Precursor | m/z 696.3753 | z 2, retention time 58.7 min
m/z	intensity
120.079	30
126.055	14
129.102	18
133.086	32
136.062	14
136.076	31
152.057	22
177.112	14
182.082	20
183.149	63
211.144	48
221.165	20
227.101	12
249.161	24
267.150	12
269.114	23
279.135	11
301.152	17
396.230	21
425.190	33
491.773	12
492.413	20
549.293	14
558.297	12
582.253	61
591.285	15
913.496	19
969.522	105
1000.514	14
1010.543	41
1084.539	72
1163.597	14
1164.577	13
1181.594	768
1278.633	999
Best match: IPPDGNFRLLSY [low]; else IPPDGNFRLISY [low]
Neutral mass: 1390.736 Da
Annotation for the leading candidate:
120.08	immonium F
136.08	immonium Y
182.08	y1
183.15	a2
211.14	b2
269.11	y2
969.52	y8
1010.54	b9
1084.54	y9
1163.60	y10-H2O
1164.58	y10-NH3
1181.59	y10
1278.63	y11

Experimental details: The sample analysed here came from Homo sapiens. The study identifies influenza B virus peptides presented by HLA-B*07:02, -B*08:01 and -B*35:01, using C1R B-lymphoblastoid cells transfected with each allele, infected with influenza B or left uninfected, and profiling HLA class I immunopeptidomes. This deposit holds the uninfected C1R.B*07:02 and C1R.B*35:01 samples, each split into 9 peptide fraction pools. Sample conditions: strain: C1R.B*35:01; material: B-lymphoblastoid cells; genotype: transfected with HLA-B*35:01; treatment: uninfected; extract: HLA class I peptides immunopurified with W6/32 antibody; fraction: pool 5. No protease was added before measurement. Data were collected on Q Exactive.